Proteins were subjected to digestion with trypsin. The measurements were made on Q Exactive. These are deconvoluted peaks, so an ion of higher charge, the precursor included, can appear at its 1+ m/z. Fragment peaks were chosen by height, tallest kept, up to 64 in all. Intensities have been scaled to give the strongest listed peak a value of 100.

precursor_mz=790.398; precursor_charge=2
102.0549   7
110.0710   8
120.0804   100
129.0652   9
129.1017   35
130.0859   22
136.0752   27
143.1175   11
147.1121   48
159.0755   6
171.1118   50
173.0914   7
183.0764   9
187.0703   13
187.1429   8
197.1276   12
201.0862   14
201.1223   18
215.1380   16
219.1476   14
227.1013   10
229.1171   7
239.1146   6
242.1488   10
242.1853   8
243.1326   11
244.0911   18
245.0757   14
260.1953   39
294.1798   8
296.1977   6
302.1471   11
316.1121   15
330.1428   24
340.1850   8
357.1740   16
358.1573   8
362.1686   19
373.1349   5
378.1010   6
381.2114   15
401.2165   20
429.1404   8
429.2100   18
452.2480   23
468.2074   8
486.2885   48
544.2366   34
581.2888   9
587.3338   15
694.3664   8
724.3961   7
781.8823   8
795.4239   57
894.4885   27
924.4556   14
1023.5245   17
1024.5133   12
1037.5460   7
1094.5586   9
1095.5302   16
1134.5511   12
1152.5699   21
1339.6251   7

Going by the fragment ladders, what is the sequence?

At charge 2+, a precursor m/z of 790.398 gives a neutral mass of 1578.781 Da.

y ions: C-terminus first, starting mass water plus a proton (19.018):
y1 147.1121: +128.0943 = K
y2 294.1798: +147.0677 = F
y3 381.2114: +87.0316 = S
y4 452.2480: +71.0366 = A
y5 581.2888: +129.0408 = E
y6 694.3664: +113.0776 = L/I
y7 795.4239: +101.0575 = T
y8 894.4885: +99.0646 = V
y9 1023.5245: +129.0360 = E
y10 1094.5586: +71.0341 = A
Subtracting the last y ion from MH+: 485.23 = an open gap

The b series is read from the N-terminus and starts from a proton (1.007):
b2 171.1118: +170.1045 = a gap (could be A + V, or G + L/I, in either order)
b3 242.1488: +71.0370 = A
b4 357.1740: +115.0252 = D

Across the two ladders, b 357.1740 to the complement of y 1094.5586: 129.06 = E

These steps get as far as <gap 170.1045>ADEAEVTLEASFK, leaving the gaps open. Mass does not tell L from I, so L stands for either.

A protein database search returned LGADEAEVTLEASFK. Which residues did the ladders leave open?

170.1045: LG, 170.106 by calculation
The whole peptide comes to 1578.778 Da, against 1578.781 measured.

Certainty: almost certain
Peaks accounted for: 102.0549 (immonium E), 120.0804 (immonium F), 129.0652 (int GA), 129.1017 (y(1)-H2O), 130.0859 (y(1)-NH3), 143.1175 (a(2)), 147.1121 (y(1)), 159.0755 (int AS), 171.1118 (b(2)), 173.0914 (int EA-CO), 183.0764 (int EA-H2O), 187.0703 (int AD), 187.1429 (int TL-CO), 197.1276 (int TL-H2O), 201.0862 (int EA), 201.1223 (int VT), 215.1380 (int TL), 229.1171 (int EV), 242.1488 (b(3)), 243.1326 (int LE), 244.0911 (int GAD), 245.0757 (int DE), 294.1798 (y(2)), 316.1121 (int ADE), 357.1740 (b(4)), 373.1349 (int GADE), 381.2114 (y(3)), 452.2480 (y(4)), 468.2074 (b(5)-H2O), 581.2888 (y(5)), 694.3664 (y(6)), 781.8823 (parent-NH3++), 795.4239 (y(7)), 894.4885 (y(8)), 1023.5245 (y(9)), 1094.5586 (y(10))